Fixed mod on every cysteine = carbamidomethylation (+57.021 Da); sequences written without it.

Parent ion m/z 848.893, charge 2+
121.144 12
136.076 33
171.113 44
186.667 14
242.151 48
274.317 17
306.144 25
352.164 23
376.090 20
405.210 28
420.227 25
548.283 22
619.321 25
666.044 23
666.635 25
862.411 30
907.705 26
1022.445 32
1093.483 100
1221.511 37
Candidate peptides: {"VAAYAQACNEAGACIK": "99%"}
Mods: only the fixed ones
Formula: C70H113N21O24S2
Monoisotopic mass: 1695.7709 Da
Precursor neutral mass: 1695.771 Da
Order not fixed by the main ion series: V1-A2, N9-E10, G12-A13, C14-K16
Matched peaks:
136.076	imm(Y)
171.113	b2
242.151	b3
306.144	int. AAY
405.210	b4
420.227	y3
548.283	y5
619.321	y6
862.411	y8
1022.445	y9
1093.483	y10
1221.511	y11

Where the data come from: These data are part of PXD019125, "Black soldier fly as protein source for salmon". The sample material stems from Salmo salar. Sample conditions: material: skin mucus; time: 7 weeks of feeding. The digest was prepared with trypsin. The spectra come from Q Exactive, and fragmentation was by HCD.